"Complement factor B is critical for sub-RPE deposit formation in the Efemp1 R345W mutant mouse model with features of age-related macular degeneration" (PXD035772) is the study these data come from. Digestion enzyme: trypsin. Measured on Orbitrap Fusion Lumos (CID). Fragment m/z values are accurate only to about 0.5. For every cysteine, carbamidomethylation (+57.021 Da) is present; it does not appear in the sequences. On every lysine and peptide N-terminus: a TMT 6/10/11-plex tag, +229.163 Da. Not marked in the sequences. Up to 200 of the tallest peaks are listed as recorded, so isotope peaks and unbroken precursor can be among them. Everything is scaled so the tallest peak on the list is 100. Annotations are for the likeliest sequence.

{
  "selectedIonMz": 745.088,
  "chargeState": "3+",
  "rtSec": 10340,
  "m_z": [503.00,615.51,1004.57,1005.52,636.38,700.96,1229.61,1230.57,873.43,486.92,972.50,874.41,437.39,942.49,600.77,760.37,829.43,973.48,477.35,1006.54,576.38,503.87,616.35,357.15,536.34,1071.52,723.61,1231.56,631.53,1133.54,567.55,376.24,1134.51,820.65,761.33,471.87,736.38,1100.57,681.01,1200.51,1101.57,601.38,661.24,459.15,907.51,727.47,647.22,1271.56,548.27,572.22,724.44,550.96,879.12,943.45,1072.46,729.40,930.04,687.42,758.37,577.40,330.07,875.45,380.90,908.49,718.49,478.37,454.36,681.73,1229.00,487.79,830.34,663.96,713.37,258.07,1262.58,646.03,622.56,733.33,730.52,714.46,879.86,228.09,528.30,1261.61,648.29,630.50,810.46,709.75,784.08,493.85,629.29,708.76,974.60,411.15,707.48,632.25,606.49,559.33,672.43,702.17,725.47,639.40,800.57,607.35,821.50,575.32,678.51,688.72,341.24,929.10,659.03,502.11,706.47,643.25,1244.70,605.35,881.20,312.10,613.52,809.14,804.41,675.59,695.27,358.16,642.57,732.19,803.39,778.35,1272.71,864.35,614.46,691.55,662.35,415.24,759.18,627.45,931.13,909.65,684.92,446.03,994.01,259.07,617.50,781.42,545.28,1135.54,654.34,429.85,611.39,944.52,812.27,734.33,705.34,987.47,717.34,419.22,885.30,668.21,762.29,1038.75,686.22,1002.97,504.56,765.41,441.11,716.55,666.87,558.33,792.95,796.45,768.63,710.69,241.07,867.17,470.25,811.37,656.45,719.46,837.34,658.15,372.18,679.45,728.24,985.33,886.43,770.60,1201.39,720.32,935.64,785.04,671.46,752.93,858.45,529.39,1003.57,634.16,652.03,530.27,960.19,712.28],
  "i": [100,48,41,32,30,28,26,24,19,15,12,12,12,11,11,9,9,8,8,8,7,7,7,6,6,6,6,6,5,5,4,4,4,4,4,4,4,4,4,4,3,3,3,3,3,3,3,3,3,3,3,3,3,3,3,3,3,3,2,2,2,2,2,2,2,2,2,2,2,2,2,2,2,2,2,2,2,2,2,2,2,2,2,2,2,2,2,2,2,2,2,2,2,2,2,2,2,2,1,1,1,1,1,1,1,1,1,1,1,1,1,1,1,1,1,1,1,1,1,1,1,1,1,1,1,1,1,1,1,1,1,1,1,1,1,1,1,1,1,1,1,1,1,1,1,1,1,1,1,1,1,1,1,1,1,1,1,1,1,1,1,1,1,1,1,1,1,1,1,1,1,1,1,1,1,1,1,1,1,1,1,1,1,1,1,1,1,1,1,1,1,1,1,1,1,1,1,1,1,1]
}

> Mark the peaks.
y1 = 376.24, y2 = 477.35, y6 = 907.51, y7 = 1004.57, y7^2+ = 503.00, y8 = 1133.54, y9^2+ = 631.53, y10^2+ = 681.01, b5 = 647.22, b6 = 760.37, b7 = 873.43, b7^2+ = 437.39, b8 = 972.50, b8^2+ = 486.92, b9 = 1100.57, b9^2+ = 550.96, b10 = 1229.61, b10^2+ = 615.51, b15^2+ = 879.12, a4 = 548.27, y13^2+ or b14^2+ = 829.43, y2 isotope = 478.37, b6 isotope = 761.33, b7 isotope = 874.41, y6 isotope = 908.49, b8 isotope = 973.48, y7 isotope = 1005.52, y8 isotope = 1134.51, b10 isotope = 1230.57

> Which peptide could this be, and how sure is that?
1) DSSGALIVQEPPSFVTK (99%)

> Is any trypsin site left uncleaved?
No.